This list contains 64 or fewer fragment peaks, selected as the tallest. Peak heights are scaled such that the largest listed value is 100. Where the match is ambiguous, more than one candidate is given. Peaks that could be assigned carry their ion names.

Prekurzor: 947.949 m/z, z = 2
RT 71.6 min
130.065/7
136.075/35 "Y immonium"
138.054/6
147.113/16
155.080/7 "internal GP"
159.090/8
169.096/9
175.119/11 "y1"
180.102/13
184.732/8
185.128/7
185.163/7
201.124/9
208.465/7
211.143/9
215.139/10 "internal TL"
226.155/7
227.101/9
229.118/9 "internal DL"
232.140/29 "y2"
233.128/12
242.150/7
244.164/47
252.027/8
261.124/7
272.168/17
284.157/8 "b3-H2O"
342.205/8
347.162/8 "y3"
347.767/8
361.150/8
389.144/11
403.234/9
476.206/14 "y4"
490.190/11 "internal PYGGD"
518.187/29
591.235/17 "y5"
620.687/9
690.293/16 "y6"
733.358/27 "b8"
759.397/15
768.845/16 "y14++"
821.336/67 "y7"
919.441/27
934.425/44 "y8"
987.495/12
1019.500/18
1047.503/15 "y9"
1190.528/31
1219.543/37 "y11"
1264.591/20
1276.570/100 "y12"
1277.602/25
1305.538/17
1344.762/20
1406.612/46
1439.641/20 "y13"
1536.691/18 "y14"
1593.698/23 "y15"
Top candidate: STLGPYGGDLLMVDEN[+0.9840]GR
Probability: 0.98
Modified residues: deamidation on N16
Elemental formula: C80H127N21O30S
Calculated mass: 1893.8778 Da
Backbone bonds with an ion: 15 of 17
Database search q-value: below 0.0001
Protein match: T-complex protein 1 subunit eta (SMACR_06061, A0A8S8ZLD2)
Position in protein: 42-59
Organism: Sordaria macrospora
Measured neutral mass: 1893.883 Da
Residues whose order the peaks leave open: S1-L3

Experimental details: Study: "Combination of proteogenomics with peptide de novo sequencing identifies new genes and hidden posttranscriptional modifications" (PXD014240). Sample from Sordaria macrospora. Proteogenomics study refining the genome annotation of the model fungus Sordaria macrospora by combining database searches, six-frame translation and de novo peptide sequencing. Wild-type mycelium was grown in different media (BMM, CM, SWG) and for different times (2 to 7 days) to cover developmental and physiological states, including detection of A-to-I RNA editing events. Experimental condition: strain: R19027 (wild type); genotype: wild type; genome: PRJNA391581; material: mycelium; time: 7 days; medium: BMM liquid medium; method: trypsin digestion, pH 8. Digestion of the proteins employed trypsin.